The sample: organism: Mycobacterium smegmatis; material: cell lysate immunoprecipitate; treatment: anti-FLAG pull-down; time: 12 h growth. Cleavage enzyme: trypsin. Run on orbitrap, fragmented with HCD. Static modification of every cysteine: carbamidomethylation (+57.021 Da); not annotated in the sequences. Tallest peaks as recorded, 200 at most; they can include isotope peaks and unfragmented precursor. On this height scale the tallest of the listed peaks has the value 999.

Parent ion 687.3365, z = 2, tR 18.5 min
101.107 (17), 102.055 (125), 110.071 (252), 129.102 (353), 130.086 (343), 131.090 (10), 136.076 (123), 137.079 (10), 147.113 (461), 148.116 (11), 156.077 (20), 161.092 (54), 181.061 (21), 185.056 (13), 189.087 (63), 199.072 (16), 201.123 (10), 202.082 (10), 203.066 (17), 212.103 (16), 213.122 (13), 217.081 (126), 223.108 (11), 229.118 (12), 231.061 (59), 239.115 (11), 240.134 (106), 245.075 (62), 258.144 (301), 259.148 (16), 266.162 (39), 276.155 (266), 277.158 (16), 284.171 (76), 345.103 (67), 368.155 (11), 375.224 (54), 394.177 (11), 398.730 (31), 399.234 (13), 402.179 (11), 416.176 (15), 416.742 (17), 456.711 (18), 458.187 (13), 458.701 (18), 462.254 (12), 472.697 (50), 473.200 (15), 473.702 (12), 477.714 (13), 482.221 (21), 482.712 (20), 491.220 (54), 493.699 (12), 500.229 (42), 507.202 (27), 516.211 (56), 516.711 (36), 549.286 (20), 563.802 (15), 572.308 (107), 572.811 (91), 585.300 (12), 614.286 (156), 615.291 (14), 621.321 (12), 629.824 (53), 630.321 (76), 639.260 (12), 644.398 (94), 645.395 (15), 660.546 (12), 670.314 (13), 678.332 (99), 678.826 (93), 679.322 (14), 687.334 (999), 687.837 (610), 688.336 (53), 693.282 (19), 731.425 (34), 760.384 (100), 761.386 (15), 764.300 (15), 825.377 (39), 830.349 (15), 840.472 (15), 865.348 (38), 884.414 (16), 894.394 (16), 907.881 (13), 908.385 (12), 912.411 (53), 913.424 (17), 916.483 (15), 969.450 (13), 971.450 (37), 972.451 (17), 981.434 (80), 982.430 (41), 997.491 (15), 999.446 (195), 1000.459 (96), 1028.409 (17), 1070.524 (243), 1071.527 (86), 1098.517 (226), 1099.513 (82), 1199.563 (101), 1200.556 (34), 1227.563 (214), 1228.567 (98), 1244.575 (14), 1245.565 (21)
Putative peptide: DDNLRPNSSVEK
ID confidence: 99%
PTMs: none | Error: +0.1 ppm | Backbone bonds with an ion: 10 of 11 | Residues whose order the peaks leave open: P6-N7
Fragment ions:
101.107,imm K
102.055,imm E
129.102,y1-H2O
130.086,y1-NH3
131.090,y1-NH3 isotope
147.113,y1
148.116,y1 isotope
201.123,VE-CO internal
202.082,NS internal
203.066,a2
212.103,PN internal
229.118,VE internal
231.061,b2
258.144,y2-H2O
259.148,y2-H2O isotope
276.155,y2
277.158,y2 isotope
345.103,b3
375.224,y3
456.711,b8++
458.187,b4
462.254,y4
491.220,b9-H2O++
500.229,b9++
549.286,y5
563.802,y10-NH3++
572.308,y10++
572.811,y10++ isotope
614.286,b5
615.291,b5 isotope
629.824,y11++
630.321,y11++ isotope
678.332,precursor-H2O++
687.334,precursor++
687.837,precursor++ isotope
688.336,precursor++ 2nd isotope
760.384,y7
761.386,y7 isotope
825.377,b7
894.394,b8-H2O
912.411,b8
916.483,y8
971.450,a9
972.451,a9 isotope
981.434,b9-H2O
982.430,b9-H2O isotope
999.446,b9
1070.524,a10
1071.527,a10 isotope
1098.517,b10
1099.513,b10 isotope
1199.563,a11
1200.556,a11 isotope
1227.563,b11
1228.567,b11 isotope